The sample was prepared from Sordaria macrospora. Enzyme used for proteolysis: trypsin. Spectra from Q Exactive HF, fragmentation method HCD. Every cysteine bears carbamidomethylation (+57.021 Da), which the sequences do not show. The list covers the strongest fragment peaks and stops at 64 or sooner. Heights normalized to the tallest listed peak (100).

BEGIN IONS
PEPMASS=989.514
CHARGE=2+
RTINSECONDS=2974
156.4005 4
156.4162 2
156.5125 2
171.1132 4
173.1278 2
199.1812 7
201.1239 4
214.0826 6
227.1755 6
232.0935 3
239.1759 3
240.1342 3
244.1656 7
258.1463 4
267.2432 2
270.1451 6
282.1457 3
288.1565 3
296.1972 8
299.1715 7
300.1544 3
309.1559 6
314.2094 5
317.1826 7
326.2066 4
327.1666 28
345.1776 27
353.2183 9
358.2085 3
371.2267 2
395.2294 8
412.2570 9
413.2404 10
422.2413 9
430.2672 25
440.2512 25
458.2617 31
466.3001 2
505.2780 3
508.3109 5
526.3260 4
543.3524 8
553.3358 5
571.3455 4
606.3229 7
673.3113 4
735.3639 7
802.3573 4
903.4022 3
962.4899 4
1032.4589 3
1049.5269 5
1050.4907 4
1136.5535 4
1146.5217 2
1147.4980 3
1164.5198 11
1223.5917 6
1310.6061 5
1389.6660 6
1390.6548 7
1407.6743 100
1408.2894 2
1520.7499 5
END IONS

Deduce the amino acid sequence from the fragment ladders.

Neutral mass 1977.013 Da (precursor m/z 989.514, 2+).

y ladder, read from the C-terminal end, beginning with water plus a proton (19.018):
y2 244.1656: +225.1478 = possibly K + P
y3 358.2085: +114.0429 = N
y4 505.2780: +147.0695 = F
y5 606.3229: +101.0449 = T
y6 735.3639: +129.0410 = E
y? 962.4899: +227.1260 = possibly A + R, or L/I + N, or Q + V
y? 1049.5269: +87.0370 = S
y? 1136.5535: +87.0266 = S
y? 1223.5917: +87.0382 = S
y? 1310.6061: +87.0144 = S
y? 1407.6743: +97.0682 = P
y? 1520.7499: +113.0756 = L/I
Taking the last y ion from MH+ leaves 457.27 = an unresolved gap

b series (read from the N-terminus; start 1.007, a proton):
b2 171.1132: +170.1059 = possibly A + V, or G + L/I
b3 258.1463: +87.0331 = S
b4 345.1776: +87.0313 = S
b5 458.2617: +113.0841 = L/I
b6 571.3455: +113.0838 = L/I

The steps fix <gap 170.1059>SSLLPSSSS<gap 227.1260>ETFN<gap 225.1478>, where a mass stands for residues that they leave open. Any L could be I.

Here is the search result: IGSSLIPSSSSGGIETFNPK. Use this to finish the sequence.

170.1059: IG, 170.106 by calculation
227.1260: GGI, 227.127 by calculation
225.1478: PK, 225.148 by calculation
Whole peptide: calculated 1977.005 Da, measured 1977.013.

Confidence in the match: 99%
Assignments: [(1407.6743, "y14"), (458.2617, "b5"), (327.1666, "b4-H2O"), (345.1776, "b4"), (440.2512, "b5-H2O"), (430.2672, "a5"), (296.1972, "int. SLI-H2O"), (543.3524, "a6"), (606.3229, "y5"), (244.1656, "y2"), (317.1826, "a4"), (735.3639, "y6"), (1390.6548, "y14-NH3"), (199.1812, "int. LI-CO"), (227.1755, "int. LI"), (1389.6660, "y14-H2O"), (214.0826, "int. GSS-H2O"), (270.1451, "int. SSL-H2O"), (1223.5917, "y12"), (1520.7499, "y15"), (1310.6061, "y13"), (314.2094, "int. SLI"), (553.3358, "b6-H2O"), (1049.5269, "y10"), (258.1463, "b3"), (1136.5535, "y11"), (962.4899, "y9"), (201.1239, "int. SL"), (571.3455, "b6"), (171.1132, "b2"), (358.2085, "y3"), (288.1565, "int. SSL"), (232.0935, "int. GSS"), (240.1342, "b3-H2O"), (282.1457, "int. GIE-H2O"), (505.2780, "y4"), (300.1544, "int. GIE"), (173.1278, "int. SL-CO")]